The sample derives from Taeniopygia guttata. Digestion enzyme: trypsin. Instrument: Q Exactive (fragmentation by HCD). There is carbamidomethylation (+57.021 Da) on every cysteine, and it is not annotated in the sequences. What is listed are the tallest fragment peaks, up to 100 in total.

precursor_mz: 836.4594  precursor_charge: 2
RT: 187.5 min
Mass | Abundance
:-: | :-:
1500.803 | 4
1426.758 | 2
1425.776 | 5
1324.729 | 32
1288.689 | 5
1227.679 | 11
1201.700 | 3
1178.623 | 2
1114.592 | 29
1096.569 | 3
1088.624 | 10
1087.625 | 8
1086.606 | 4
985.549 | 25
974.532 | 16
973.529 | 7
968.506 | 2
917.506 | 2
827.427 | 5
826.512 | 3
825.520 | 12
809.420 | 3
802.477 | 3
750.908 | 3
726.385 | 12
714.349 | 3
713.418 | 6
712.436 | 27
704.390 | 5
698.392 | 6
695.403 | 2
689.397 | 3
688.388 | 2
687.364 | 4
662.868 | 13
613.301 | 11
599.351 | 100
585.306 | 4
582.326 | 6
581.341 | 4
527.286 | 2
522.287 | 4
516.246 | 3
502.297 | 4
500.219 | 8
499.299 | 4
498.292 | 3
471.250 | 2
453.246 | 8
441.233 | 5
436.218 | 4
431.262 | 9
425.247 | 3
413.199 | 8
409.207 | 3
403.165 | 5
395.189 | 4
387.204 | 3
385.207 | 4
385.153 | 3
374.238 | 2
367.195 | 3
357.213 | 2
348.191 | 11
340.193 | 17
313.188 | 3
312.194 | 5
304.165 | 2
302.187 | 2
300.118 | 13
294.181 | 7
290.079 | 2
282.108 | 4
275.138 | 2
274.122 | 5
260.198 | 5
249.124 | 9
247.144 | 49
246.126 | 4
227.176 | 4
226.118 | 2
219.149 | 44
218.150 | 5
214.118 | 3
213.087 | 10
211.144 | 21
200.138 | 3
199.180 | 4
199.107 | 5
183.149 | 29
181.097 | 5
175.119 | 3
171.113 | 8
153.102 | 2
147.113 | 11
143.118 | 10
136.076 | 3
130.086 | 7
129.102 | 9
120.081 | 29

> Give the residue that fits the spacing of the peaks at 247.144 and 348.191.
The step is 101.047; threonine (T) has residue mass 101.048 and matches it.

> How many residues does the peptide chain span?
A total of 15 residues.

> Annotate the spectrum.
mz,ion
147.113,y1+ +K
260.198,y2+ +L
374.238,y3+ +N
431.262,y4+ +G
502.297,y5+ +A
599.351,y6+ +P
712.436,y7+ +L
825.520,y8+ +L
985.549,y9+ +C
1114.592,y10+ +E
1227.679,y11+ +L
1324.729,y12+ +P
662.868,y12++
1425.776,y13+ +T
247.144,b2+ +VF
348.191,b3+ +T
687.364,b6+ +PLE
129.102,y1-H2O+
130.086,y1-NH3+
357.213,y3-NH3+
582.326,y6-NH3+
695.403,y7-NH3+
704.390,y13-H2O++
219.149,a2+
171.113,int TP-CO
181.097,int TP-H2O
183.149,int PL-CO
199.107,int TP
199.180,int LL-CO
211.144,int PL
226.118,int PAG
227.176,int LL
246.126,int CL-CO
249.124,int FT
274.122,int CL
290.079,int EC
294.181,int TPL-H2O
312.194,int TPL
385.153,int LEC-H2O
387.204,int CLL
403.165,int LEC
441.233,int TPLE
453.246,int PAGNL
500.219,int PLEC
516.246,int LECL
613.301,int PLECL
726.385,int PLECLL
120.081,immonium F

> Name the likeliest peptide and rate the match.
VFTPLECLLPAGNLK - 99%

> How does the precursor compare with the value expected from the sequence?
The calculated value is m/z 836.4606, and the resulting error is -1.4 ppm.

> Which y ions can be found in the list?
y1, y2, y3, y4, y5, y6, y7, y8, y9, y10, y11, y12 and y13.